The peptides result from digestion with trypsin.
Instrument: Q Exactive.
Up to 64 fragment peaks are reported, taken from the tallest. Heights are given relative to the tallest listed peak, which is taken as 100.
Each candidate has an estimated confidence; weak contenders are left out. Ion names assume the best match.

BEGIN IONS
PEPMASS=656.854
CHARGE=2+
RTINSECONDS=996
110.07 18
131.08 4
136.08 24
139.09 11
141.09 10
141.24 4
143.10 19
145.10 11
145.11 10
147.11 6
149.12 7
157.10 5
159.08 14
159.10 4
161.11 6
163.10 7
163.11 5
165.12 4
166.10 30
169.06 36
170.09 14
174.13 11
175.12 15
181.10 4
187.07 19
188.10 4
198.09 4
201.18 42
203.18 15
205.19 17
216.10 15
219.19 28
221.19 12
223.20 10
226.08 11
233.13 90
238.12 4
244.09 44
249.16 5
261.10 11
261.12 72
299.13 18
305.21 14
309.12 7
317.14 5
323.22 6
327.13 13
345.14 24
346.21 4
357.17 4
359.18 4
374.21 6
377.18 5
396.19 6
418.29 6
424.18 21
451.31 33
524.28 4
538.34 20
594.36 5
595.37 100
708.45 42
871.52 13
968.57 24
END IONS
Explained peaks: 136.08 Imm-Y, 159.08 a2, 169.06 b2-H2O, 187.07 b2, 216.10 a3, 226.08 b3-H2O, 233.13 int PY-CO, 244.09 b3, 261.12 int PY, 317.14 a4, 327.13 b4-H2O, 345.14 b4, 374.21 int PYI, 424.18 b5-H2O, 451.31 y1, 538.34 y2, 595.37 y3, 708.45 y4, 871.52 y5, 968.57 y6
Matches:
1. [Acetyl]-SGGTPYIGSK[iTRAQ8plex] 0.99
Modified residues: acetylation on the N-terminus and an iTRAQ 8-plex tag on K10 | Intensity explained: 59% | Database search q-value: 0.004 | Stretches of unproven order: S1-G2